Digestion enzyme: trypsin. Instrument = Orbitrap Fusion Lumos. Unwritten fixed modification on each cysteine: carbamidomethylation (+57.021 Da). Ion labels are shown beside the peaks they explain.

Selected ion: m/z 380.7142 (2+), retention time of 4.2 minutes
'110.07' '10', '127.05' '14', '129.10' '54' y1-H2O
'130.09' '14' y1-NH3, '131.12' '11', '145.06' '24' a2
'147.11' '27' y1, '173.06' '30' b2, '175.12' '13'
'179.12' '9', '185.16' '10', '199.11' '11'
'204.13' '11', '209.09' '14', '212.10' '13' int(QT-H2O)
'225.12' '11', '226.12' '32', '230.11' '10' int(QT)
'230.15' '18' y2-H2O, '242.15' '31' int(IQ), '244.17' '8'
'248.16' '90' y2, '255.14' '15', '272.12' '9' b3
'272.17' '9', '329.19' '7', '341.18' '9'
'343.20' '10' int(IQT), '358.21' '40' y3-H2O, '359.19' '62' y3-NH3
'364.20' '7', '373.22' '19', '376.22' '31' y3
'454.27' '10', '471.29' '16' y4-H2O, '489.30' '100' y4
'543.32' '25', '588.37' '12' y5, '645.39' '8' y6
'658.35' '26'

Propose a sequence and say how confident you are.
* DGVIQTK (confident)

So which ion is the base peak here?
That's y4 at m/z 489.30, in other words the last 4 residues (IQTK), charge 1+.

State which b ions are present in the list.
b2 and b3.